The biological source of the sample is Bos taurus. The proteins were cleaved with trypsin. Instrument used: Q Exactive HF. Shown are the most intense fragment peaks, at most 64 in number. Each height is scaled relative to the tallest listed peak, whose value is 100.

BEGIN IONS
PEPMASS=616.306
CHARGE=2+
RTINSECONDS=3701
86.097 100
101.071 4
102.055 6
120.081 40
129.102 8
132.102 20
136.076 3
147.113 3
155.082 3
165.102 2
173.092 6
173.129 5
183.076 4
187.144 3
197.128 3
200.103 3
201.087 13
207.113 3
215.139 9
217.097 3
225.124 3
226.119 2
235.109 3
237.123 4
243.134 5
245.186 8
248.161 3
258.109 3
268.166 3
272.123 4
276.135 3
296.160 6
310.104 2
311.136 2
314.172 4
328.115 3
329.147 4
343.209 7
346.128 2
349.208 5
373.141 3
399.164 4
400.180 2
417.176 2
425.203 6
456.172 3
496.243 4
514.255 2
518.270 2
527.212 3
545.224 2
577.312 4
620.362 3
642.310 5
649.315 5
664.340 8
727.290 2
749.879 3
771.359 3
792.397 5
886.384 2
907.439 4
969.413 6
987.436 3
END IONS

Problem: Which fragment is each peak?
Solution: 132.102 y1 +L, 245.186 y2 +I, 243.134 b2 +EL, 314.172 b3 +A, 514.255 b5 +EA, 642.310 b6 +Q, 771.359 b7 +E, 886.384 b8 +D, 987.436 b9 +T, 225.124 b2-H2O, 296.160 b3-H2O, 425.203 b4-H2O, 496.243 b5-H2O, 969.413 b9-H2O, 102.055 a1, 215.139 a2, 173.092 internal-AE-CO, 183.076 internal-AE-H2O, 200.103 internal-AQ, 201.087 internal-AE, 258.109 internal-QE, 272.123 internal-AEA, 311.136 internal-EAQ-H2O, 328.115 internal-EDT-H2O, 329.147 internal-EAQ, 346.128 internal-EDT, 86.097 Imm-L/I, 101.071 Imm-Q

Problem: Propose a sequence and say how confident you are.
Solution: ELAEAQEDTIL
Probability: 99%
Next best: nothing close

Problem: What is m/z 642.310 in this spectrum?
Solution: Peak at m/z 642.310, assigned b6: the first 6 residues (ELAEAQ), charge 1+.